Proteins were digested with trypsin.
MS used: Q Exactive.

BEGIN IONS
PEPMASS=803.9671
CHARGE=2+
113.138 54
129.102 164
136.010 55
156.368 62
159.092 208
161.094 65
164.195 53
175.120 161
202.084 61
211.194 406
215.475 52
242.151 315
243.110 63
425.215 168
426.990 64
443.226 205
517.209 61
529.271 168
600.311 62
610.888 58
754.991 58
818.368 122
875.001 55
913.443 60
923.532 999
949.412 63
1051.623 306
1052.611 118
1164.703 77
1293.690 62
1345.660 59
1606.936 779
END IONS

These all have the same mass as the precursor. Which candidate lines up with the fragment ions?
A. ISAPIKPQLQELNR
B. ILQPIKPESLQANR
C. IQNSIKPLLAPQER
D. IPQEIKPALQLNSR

The answer is C, IQNSIKPLLAPQER. Matched ions (b and y): 1 for A, 1 for B, 8 for C and 1 for D.

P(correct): 99%
Assigned peaks: {"y1": 175.120, "y4": 529.271, "y5": 600.311, "y8": 923.532, "y9": 1051.623, "y10": 1164.703, "b2": 242.151, "b4": 443.226, "b4-18": 425.215, "prec": 1606.936, "int. NS": 202.084, "int. QN": 243.110}